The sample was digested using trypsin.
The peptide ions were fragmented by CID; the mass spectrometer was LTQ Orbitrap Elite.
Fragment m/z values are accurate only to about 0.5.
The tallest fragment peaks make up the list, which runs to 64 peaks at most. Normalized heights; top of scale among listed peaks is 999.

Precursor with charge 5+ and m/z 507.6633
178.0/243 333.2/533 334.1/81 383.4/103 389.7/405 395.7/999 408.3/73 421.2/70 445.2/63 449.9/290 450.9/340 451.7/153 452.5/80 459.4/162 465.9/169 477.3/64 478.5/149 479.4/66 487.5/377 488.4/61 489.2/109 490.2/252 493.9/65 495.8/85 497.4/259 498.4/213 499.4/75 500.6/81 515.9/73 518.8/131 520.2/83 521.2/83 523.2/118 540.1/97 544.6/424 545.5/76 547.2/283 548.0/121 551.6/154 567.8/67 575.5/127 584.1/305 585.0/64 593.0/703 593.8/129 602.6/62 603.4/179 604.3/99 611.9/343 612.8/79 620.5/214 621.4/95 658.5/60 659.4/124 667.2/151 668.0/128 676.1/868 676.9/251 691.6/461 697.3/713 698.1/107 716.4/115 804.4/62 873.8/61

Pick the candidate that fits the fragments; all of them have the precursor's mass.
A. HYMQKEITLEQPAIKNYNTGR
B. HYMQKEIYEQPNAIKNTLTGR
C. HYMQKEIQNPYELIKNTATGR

The peptide is HYMQKEIYEQPNAIKNTLTGR (B).

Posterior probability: 0.98
Fragment matches: y3 333.2; y9 2+ 487.5; y10 2+ 544.6; y11 2+ 593.0; b7 2+ 465.9; b9 2+ 611.9; b10 2+ 676.1; b10 3+ 450.9; b17 3+ 697.3; y11 3+ or y7 2+ 395.7; y5 or b8 2+ 547.2